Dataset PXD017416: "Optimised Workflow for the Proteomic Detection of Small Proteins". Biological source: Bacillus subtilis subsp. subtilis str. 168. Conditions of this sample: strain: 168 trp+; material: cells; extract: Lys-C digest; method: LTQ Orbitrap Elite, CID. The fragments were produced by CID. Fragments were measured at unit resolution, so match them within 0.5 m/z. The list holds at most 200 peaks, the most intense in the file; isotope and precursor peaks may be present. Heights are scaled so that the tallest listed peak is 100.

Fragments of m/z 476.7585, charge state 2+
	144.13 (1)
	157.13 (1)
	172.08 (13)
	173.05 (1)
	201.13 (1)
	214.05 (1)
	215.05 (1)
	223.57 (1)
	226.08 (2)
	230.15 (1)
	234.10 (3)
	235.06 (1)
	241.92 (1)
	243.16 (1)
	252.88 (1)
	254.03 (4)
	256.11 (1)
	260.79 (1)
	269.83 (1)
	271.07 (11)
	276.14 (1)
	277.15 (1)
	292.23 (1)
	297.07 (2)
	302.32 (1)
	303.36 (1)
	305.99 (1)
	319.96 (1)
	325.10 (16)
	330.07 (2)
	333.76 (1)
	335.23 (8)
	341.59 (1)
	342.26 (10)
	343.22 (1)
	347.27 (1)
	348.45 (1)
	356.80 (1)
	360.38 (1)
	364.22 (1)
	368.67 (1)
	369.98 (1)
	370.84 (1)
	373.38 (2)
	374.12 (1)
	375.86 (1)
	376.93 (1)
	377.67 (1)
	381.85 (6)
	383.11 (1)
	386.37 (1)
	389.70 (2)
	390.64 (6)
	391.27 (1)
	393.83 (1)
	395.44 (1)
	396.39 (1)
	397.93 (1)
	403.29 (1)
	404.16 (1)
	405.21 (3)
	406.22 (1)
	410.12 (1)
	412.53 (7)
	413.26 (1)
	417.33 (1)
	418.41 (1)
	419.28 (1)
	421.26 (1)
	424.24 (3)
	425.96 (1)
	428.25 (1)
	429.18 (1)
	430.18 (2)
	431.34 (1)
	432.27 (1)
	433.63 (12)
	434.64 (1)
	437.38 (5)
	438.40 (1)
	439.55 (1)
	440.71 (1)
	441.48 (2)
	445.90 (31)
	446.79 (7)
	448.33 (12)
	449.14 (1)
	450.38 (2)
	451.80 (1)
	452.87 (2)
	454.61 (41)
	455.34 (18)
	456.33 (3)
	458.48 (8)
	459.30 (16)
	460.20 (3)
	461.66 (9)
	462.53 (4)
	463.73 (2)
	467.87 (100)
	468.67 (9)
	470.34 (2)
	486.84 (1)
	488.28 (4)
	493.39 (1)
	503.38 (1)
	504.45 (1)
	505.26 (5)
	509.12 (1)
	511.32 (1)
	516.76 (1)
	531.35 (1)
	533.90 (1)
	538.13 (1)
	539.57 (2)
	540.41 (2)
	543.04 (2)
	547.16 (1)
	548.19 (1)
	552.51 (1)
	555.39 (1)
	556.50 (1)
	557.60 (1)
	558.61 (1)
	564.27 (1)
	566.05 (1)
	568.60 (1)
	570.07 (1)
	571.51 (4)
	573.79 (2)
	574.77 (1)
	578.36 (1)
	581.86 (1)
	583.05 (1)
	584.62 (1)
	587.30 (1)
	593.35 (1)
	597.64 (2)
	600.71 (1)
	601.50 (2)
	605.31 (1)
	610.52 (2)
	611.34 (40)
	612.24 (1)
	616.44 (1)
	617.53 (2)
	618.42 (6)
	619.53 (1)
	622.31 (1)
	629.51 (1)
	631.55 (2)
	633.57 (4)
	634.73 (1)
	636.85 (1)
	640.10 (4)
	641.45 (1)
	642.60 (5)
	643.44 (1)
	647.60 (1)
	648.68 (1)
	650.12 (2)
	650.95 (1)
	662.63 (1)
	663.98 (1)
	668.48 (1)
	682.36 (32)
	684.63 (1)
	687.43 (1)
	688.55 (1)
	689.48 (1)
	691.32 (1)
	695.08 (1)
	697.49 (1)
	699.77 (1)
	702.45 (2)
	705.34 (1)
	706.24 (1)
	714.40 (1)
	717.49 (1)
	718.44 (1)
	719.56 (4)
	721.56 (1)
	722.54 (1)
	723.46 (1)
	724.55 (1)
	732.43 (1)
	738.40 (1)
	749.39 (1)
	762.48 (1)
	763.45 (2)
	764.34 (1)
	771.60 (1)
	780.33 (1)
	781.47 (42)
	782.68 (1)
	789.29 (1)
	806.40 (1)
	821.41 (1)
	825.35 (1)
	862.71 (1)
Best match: [Carbamyl]-QVAYLTSK
Confidence: fairly confident, 90%
Chemical formula: C42H69N11O14; Theoretical neutral mass: 951.5025 Da; Matched intensity: 46%; Bonds covered: 6 of 7; Order not fixed by the main ion series: S7-K8
Assigned peaks: 172.08: b1, 234.10: y2, 271.07: b2, 325.10: b3-17, 335.23: y3, 342.26: b3, 448.33: y4, 449.14: y4 M+1, 467.87: parent-18^2, 488.28: b4-17, 505.26: b4, 611.34: y5, 612.24: y5 M+1, 618.42: b5, 619.53: b5 M+1, 682.36: y6, 702.45: b6-17, 763.45: y7-18, 764.34: y7-18 M+1, 781.47: y7